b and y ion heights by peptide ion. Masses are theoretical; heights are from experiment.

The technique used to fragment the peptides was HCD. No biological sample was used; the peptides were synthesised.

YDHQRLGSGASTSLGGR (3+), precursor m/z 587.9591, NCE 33
(175.119,8.6) y1
(201.627,0.7) y4²⁺
(279.098,11.2) b2
(289.162,33.4) y3
(295.666,2.7) y6²⁺
(350.662,11.9) b5²⁺
(402.246,29.9) y4
(407.204,8.2) b6²⁺
(416.156,18.2) b3
(435.714,10.1) b7²⁺
(479.230,10.4) b8²⁺
(489.278,70.1) y5
(507.741,20.9) b9²⁺
(543.260,29.9) b10²⁺
(544.215,3.6) b4
(586.776,14.1) b11²⁺
(590.326,43.8) y6
(609.831,38.1) y13²⁺
(637.300,4.1) b12²⁺
(673.860,100.0) y14²⁺
(677.358,62.9) y7
(680.816,4.6) b13²⁺
(700.316,6.0) b5
(742.390,94.3) y15²⁺
(748.395,12.4) y8
(799.903,39.5) y16²⁺
(805.416,22.8) y9
(813.400,1.8) b6
(870.422,6.0) b7
(892.448,10.1) y10
(949.470,15.7) y11
(957.454,1.6) b8
(1014.475,4.7) b9
(1062.554,6.3) y12
(1085.512,5.9) b10
(1172.544,1.8) b11

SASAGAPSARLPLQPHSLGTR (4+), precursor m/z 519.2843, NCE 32
(159.076,51.2) b2
(175.119,13.4) y1
(246.108,11.3) b3
(333.188,3.7) y3
(335.685,6.1) y6²⁺
(384.212,36.1) y7²⁺
(446.272,4.6) y4
(533.304,22.5) y5
(543.978,97.3) y15³⁺
(567.657,15.3) y16³⁺
(586.664,40.5) y17³⁺
(610.343,26.3) y18³⁺
(639.354,14.2) y19³⁺
(670.363,15.9) y6
(723.420,4.9) y13²⁺
(766.936,10.2) y14²⁺
(767.416,57.0) y7
(771.413,9.2) b16²⁺
(815.463,100.0) y15²⁺
(879.492,22.7) y17²⁺
(895.474,4.9) y8

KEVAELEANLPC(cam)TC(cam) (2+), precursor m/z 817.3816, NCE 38
(179.048,100.0) y1
(258.145,15.2) b2
(280.096,93.4) y2
(357.213,16.9) b3
(400.213,2.4) b7²⁺
(428.250,8.4) b4
(435.732,0.5) b8²⁺
(440.127,39.9) y3
(537.180,84.0) y4
(549.295,1.6) b10²⁺
(557.293,20.9) b5
(650.264,4.9) y5
(670.377,18.7) b6
(799.420,15.3) b7
(870.457,13.7) b8
(984.500,17.9) b9
(1097.584,7.2) b10

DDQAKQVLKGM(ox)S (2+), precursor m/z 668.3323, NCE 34
(106.050,1.5) y1
(231.061,44.2) b2
(253.085,21.7) y2
(310.107,24.2) y3
(359.120,100.0) b3
(393.193,2.6) b7²⁺
(430.157,60.5) b4
(438.202,76.5) y4
(453.758,13.8) y8²⁺
(489.276,8.6) y9²⁺
(513.783,2.2) b9²⁺
(542.293,22.8) b10²⁺
(551.286,48.2) y5
(553.305,15.9) y10²⁺
(558.252,12.7) b5
(610.819,11.9) y11²⁺
(615.811,9.9) b11²⁺
(650.354,31.1) y6
(686.310,42.6) b6
(778.413,24.0) y7
(785.379,48.1) b7
(898.463,39.0) b8
(906.508,26.5) y8
(977.545,13.9) y9
(1026.558,7.0) b9
(1083.579,5.7) b10